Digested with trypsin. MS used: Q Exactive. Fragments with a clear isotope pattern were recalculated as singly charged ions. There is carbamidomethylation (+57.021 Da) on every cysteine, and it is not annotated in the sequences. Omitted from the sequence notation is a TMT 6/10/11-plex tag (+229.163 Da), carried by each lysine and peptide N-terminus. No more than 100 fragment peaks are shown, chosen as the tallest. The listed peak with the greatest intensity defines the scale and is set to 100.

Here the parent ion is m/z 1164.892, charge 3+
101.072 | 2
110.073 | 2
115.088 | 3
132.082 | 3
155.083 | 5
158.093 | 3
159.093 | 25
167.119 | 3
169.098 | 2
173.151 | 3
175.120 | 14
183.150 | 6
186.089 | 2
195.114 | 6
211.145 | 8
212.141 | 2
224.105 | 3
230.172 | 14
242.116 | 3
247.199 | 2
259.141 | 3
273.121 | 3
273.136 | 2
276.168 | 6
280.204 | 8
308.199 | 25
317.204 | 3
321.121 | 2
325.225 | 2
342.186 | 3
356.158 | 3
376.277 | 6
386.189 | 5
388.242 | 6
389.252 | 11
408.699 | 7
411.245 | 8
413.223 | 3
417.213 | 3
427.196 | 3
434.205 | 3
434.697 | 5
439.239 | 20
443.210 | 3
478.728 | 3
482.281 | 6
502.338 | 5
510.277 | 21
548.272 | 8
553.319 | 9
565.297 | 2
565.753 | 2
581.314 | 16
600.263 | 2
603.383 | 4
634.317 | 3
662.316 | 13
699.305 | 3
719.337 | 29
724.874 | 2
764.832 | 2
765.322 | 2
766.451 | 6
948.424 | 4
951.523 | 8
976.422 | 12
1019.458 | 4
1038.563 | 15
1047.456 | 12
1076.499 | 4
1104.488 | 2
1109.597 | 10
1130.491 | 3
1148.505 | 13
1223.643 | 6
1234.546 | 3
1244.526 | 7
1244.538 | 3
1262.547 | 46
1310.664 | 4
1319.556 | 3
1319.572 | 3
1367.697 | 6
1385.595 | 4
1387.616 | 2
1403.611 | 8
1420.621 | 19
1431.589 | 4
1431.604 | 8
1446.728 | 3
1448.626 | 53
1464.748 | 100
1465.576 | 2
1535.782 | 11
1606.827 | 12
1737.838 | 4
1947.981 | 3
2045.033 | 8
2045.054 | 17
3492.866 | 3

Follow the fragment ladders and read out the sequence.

Precursor m/z = 1164.892, charge = 3+, neutral mass = 3491.654 Da.

The y ladder begins at 19.018 (water plus a proton) and is read from the C-terminus:
y1 175.120: +156.102 = R
y2 276.168: +101.048 = T
y3 389.252: +113.084 = L/I
y4 502.338: +113.086 = L/I
y5 603.383: +101.045 = T
y6 766.451: +163.068 = Y
y8 951.523: +185.072 = a gap, perhaps A + N, or G + Q
y9 1038.563: +87.040 = S
y10 1109.597: +71.034 = A
y11 1223.643: +114.046 = N
y12 1310.664: +87.021 = S
y13 1367.697: +57.033 = G
y14 1464.748: +97.051 = P
y15 1535.782: +71.034 = A
y16 1606.827: +71.045 = A
y ion 2045.054: +438.227 = an open gap
Final y -> MH+: 1447.61 = an open gap

b series, read from the N-terminus, beginning at a proton (1.007):
b1 317.204: +316.197 = S with the terminal +229.16
b2 388.242: +71.038 = A
b3 548.272: +160.030 = C(+57.02)
b4 662.316: +114.044 = N
b5 719.337: +57.021 = G
b7 976.422: +257.085 = a gap, perhaps C(+57.02) + P, or E + Q
b8 1047.456: +71.034 = A
b9 1148.505: +101.049 = T
b10 1262.547: +114.042 = N
b11 1448.626: +186.079 = W

Partial sequence: SACNG[gap 257.085]ATNW[gap 438.227]AAPGSNAS[gap 185.072]YTLLTR. L stands for leucine or isoleucine, which have the same mass.

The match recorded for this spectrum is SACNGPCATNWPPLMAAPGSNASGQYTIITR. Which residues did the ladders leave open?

- PC(+57.02): calculated 257.083, observed 257.085
- PPLM: calculated 438.230, observed 438.227
- GQ: calculated 185.080, observed 185.072
Peptide mass: 3491.659 Da (calculated).

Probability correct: 99%
Peak annotations: 101.072 (immonium Q); 155.083 (int GP); 158.093 (y1-NH3); 159.093 (immonium W); 167.119 (int PP-CO); 169.098 (int AP); 175.120 (y1); 183.150 (int PL-CO); 186.089 (int NA); 195.114 (int PP); 211.145 (int PL); 224.105 (int PGS-H2O); 230.172 (tag ion); 242.116 (int PGS); 259.141 (y2-NH3); 273.121 (int SNA); 276.168 (y2); 308.199 (int PPL); 317.204 (b1); 342.186 (int PLM); 356.158 (int PGSN); 388.242 (b2); 389.252 (y3); 413.223 (int PLMA); 427.196 (int PGSNA); 439.239 (y7-NH3++); 502.338 (y4); 510.277 (int PPLMA); 548.272 (b3); 581.314 (int PPLMAA); 603.383 (y5); 634.317 (a4); 662.316 (b4); 719.337 (b5); 766.451 (y6); 948.424 (a7); 951.523 (y8); 976.422 (b7); 1019.458 (a8); 1038.563 (y9); 1047.456 (b8); 1109.597 (y10); 1130.491 (b9-H2O); 1148.505 (b9); 1223.643 (y11); 1244.538 (b10-H2O); 1262.547 (b10); 1310.664 (y12); 1367.697 (y13); 1431.604 (b11-NH3); 1446.728 (y14-H2O); 1448.626 (b11); 1464.748 (y14); 1535.782 (y15); 1606.827 (y16); 1947.981 (y19); 2045.054 (y20)